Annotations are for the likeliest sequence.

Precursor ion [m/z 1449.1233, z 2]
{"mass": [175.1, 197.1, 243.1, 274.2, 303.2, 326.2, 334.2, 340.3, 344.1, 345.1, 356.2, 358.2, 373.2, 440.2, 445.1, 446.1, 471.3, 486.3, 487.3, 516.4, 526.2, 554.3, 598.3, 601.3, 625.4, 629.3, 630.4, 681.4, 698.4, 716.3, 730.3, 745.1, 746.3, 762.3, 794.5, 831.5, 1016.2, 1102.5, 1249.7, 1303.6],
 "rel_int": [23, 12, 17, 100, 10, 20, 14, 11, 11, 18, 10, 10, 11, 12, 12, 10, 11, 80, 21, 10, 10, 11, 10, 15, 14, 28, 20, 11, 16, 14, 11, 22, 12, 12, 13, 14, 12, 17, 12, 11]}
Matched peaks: 175.1 = y1, 243.1 = b3, 274.2 = y2, 486.3 = y4, 487.3 = y4 isotope, 526.2 = b6-H2O, 598.3 = b7-NH3, 601.3 = y5, 698.4 = y6-H2O, 716.3 = y6, 762.3 = b8, 831.5 = y7, 1102.5 = y10, 1249.7 = y11
Call: GNAM(+15.99)GPAFWEEMPDVFGTLDDDPDVR
Probability correct: 0.50
Runners-up: GNAMGPAFWEEM(+15.99)PDVFGTLDDDPDVR, 0.35
Protein match: Delta3,5-delta2,4-dienoyl-CoA isomerase (MSMEG_6353, A0R5Y0); Residues: 27-52; Protein's organism: Mycolicibacterium smegmatis

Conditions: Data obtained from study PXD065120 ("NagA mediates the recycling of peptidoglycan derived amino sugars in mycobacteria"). The sample material stems from Mycolicibacterium smegmatis. Experimental condition: material: whole cells; medium: Middlebrook 7H9; time: mid-exponential phase (OD600 0.8); genotype: wild type. The digesting enzyme was trypsin. Measured on Orbitrap Fusion. The fragment scans are low resolution (about ±0.5 m/z).